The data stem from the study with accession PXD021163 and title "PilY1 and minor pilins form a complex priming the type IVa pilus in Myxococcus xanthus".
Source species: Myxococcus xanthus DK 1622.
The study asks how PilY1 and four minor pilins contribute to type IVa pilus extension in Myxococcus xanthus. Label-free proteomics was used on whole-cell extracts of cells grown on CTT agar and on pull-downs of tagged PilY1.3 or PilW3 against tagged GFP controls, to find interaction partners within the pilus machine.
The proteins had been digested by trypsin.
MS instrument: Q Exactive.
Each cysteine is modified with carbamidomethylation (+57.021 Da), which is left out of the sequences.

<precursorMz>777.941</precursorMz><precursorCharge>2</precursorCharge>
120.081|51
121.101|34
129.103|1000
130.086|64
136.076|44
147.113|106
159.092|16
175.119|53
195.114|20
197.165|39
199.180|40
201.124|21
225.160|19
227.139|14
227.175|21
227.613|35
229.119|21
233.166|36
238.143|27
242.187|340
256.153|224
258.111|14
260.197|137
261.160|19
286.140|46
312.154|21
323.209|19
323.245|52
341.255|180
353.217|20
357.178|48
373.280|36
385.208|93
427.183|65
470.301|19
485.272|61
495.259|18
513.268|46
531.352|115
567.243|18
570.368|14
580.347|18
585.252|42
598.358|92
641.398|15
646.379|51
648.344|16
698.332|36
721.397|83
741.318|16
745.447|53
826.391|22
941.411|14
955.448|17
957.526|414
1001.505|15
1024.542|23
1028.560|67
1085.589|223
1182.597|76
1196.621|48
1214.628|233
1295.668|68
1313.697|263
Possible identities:
1. LKVEGAPDVDSAILK 0.99
Mods: none
Formula: C69H119N17O23
Calculated mass: 1553.8665 Da
Intensity explained: 79%
Cleavages seen: 12 of 14
Source protein: Lipoprotein (MXAN_7366, Q1CVV0)
Location: 191-205
Taxon: Myxococcus xanthus
Peak annotations: 147.113 -> y1, 260.197 -> y2, 373.280 -> y3, 531.352 -> y5, 646.379 -> y6, 745.447 -> y7, 957.526 -> y9, 1028.560 -> y10, 1085.589 -> y11, 1214.628 -> y12, 1313.697 -> y13, 721.397 -> y14^2+, 242.187 -> b2, 341.255 -> b3, 470.301 -> b4, 598.358 -> b6, 1024.542 -> b10, 1182.597 -> b12, 648.344 -> b13^2+, 129.103 -> y1-18, 130.086 -> y1-17, 1196.621 -> y12-18, 225.160 -> b2-17, 323.245 -> b3-18, 580.347 -> b6-18, 199.180 -> int. IL-28, 201.124 -> int. VE-28, 227.175 -> int. IL, 229.119 -> int. VE, 258.111 -> int. EGA, 286.140 -> int. VEG, 312.154 -> int. PDV, 357.178 -> int. VEGA, 427.183 -> int. PDVD, 585.252 -> int. PDVDSA